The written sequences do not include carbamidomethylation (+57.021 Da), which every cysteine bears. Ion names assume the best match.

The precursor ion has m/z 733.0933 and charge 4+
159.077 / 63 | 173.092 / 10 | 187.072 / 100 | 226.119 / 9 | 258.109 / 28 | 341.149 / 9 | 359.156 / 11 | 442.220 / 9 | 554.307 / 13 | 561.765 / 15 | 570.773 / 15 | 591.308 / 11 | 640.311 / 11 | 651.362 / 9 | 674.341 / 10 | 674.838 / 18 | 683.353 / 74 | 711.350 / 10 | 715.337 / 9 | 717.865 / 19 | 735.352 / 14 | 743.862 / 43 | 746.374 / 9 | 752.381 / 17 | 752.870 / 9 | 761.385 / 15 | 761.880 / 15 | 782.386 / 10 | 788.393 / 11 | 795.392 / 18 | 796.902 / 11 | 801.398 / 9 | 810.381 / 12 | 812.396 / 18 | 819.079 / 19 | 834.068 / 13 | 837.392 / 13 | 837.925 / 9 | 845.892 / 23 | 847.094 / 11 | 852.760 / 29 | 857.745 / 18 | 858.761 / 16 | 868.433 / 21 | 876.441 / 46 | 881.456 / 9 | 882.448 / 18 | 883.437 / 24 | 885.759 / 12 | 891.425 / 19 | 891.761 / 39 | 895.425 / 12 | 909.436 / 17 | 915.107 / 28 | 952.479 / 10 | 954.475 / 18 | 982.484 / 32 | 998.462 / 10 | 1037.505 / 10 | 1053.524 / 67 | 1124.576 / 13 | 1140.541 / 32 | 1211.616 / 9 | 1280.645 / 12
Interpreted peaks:
ion	m/z
a2	159.077
internal AT	173.092
b2	187.072
b3	258.109
b4-H2O	341.149
b4	359.156
y5	554.307
b12-H2O 2+	561.765
b12 2+	570.773
y11 2+	591.308
y13-H2O 2+	674.341
y13-NH3 2+	674.838
y6	683.353
b7	715.337
y14-H3PO4 2+	717.865
y15-H3PO4 2+	761.385
y15-H3PO4 2+ isotope	761.880
b17-H3PO4 2+	782.386
y16-H3PO4 2+	796.902
y15 2+	810.381
b8	812.396
y24 3+	834.068
y16 2+	845.892
y25 3+	857.745
y8	868.433
y26 3+	891.425
y26 3+ isotope	891.761
y17 2+	895.425
y27 3+	915.107
y9	982.484
b10	998.462
y10	1053.524
b12	1140.541
Peptide call: GEATAERPGEAAVASS(+79.97)PSKANGQENGHVK
Estimated probability: 70%
Close rivals: GEATAERPGEAAVASSPS(+79.97)KANGQENGHVK - 30%
Protein match: Myristoylated alanine-rich C-kinase substrate (Marcks, P26645); Position in protein: 12-40; Species: Mus musculus

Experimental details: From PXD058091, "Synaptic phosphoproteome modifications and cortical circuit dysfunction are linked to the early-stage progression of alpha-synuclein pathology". Sampled organism(s): Mus musculus. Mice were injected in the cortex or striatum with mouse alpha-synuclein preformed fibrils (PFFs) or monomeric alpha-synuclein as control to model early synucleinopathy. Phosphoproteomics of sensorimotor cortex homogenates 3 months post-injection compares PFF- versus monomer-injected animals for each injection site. Recorded for this sample: strain: C57; material: sensorimotor cortex homogenate; treatment: alpha-synuclein preformed fibrils; time: 3 months post-injection; extract: phosphopeptide enrichment (PolyMAC). Protease: trypsin. Setup: Orbitrap Fusion Lumos, HCD.